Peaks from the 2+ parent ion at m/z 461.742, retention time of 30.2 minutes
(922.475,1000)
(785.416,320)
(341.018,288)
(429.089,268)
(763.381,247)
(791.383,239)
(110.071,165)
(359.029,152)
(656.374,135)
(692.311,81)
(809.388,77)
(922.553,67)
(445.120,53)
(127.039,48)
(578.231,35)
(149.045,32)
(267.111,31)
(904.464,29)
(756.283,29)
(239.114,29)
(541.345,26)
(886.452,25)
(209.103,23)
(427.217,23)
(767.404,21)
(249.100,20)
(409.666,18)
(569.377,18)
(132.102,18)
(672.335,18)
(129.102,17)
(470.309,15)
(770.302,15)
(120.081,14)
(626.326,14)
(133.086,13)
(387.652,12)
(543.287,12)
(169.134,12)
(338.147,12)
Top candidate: HEDRGPVL (0.99)
PTMs: none
Calculated mass: 921.4668 Da
Matched intensity: 65%
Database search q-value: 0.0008
Precursor neutral mass: 921.469 Da
Order not fixed by the main ion series: R4-P6
Peak identities: 132.10: y1+, 541.35: y5+, 656.37: y6+, 785.42: y7+, 267.11: b2+, 692.31: b6+, 791.38: b7+, 767.40: y7-H2O+, 249.10: b2-H2O+, 578.23: b5-NH3+, 338.15: b6-NH3++, 239.11: a2+, 763.38: a7+, 922.48: precursor+, 110.07: H immonium

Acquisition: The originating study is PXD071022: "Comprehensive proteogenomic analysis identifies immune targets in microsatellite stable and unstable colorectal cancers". The sample material stems from Homo sapiens. Recorded for this sample: material: primary tumor tissue (colon); clinical group: colorectal adenocarcinoma; extract: HLA class I peptides (W6/32 immunoprecipitation). The workflow contained no protease digestion step. Note that the instrument was Orbitrap Ascend.